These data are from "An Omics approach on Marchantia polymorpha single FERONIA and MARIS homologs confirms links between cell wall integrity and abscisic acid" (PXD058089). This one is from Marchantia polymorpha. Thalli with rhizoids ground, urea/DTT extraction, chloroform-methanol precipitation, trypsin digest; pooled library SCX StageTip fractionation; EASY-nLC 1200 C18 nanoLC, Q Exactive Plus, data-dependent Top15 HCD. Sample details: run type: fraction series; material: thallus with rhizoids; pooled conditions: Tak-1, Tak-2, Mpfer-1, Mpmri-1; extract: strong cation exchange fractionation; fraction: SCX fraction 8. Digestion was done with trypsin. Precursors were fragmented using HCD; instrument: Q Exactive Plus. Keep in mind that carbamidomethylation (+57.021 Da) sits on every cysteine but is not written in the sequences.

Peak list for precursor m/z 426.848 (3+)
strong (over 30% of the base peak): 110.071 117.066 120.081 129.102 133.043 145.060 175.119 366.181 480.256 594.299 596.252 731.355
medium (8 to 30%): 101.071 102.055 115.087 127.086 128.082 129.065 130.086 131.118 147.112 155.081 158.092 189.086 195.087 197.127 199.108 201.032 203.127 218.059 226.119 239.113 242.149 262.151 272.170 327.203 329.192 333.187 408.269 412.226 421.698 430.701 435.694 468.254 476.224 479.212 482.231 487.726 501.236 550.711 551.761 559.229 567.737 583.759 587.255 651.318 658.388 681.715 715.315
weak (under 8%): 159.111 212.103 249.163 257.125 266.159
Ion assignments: 175.119 is y1, 262.151 is y2, 333.187 is y3, 480.256 is y4, 594.299 is y5, 731.355 is y6, 366.181 is y6++, 430.701 is y7++, 487.726 is y8++, 567.737 is y9++, 596.252 is y10++, 145.060 is b2, 158.092 is y1-NH3, 421.698 is y7-H2O++, 479.212 is y8-NH3++, 559.229 is y9-NH3++, 587.255 is y10-H2O++, 117.066 is a2, 218.059 is internal GC, 102.055 is Imm-E, 110.071 is Imm-H, 120.081 is Imm-F, 133.043 is Imm-C(cam)
Match: SGCNEHNFASR
ID confidence: 99%
Other contenders: none found
Molecular formula: C50H75N19O19S
Theoretical neutral mass: 1277.5207 Da
Share of listed intensity explained: 52%
Organism: Marchantia polymorpha
Residues the ladder does not order: none